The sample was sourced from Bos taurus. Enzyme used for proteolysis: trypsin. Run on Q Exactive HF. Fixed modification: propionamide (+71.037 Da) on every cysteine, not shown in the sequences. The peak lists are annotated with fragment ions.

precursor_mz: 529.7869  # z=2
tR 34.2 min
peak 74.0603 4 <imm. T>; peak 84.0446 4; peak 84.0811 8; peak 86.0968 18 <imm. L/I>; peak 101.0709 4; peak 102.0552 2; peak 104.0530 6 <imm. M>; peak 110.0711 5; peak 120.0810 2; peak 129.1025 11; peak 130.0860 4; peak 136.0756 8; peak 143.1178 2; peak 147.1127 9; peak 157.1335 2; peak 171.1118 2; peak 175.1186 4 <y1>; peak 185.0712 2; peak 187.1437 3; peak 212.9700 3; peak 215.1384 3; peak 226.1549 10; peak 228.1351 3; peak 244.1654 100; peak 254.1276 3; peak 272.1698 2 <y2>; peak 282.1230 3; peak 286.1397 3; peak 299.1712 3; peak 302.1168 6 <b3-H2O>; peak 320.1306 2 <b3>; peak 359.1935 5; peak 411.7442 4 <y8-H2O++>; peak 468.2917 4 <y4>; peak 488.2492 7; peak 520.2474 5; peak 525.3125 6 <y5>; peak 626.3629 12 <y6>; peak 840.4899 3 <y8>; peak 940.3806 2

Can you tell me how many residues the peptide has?
Residues: 10.

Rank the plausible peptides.
MSTITGPVPR
Match probability: 99%
Could also be: none close

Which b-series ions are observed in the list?
b3.

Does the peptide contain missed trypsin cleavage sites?
None.

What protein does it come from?
Fibrinogen alpha chain (FGA, P02672), residues 229 to 238.